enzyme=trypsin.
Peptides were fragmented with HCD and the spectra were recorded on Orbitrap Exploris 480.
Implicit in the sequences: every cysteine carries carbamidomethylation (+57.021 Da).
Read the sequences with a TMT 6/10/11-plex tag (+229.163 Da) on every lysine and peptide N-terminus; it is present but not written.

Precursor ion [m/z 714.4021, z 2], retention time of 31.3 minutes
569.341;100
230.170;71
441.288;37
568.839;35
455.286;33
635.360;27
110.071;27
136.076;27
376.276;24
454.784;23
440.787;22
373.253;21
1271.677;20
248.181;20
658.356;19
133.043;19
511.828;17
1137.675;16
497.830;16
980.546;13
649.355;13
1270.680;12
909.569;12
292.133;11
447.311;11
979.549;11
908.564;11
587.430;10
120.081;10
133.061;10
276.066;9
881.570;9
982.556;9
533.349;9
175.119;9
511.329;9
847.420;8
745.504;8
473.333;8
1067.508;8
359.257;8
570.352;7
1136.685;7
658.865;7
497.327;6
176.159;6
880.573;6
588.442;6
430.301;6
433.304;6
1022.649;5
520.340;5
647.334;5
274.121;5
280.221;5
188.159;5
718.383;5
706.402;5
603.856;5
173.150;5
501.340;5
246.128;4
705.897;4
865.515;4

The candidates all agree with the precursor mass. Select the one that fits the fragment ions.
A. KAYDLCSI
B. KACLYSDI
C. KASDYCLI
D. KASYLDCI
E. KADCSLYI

D, which is KASYLDCI.

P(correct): 95%
What each peak is: 230.170 (cleaved tag), 568.839 (b6(2+)), 136.076 (imm. Y), 454.784 (b4(2+)), 133.043 (imm. C(cam)), 909.569 (b4 isotope), 292.133 (y2), 908.564 (b4), 587.430 (b1), 511.329 (b5(2+)), 745.504 (b3), 1136.685 (b6), 880.573 (a4), 274.121 (y2-18), 706.402 (prec-17(2+) isotope), 705.897 (prec-17(2+))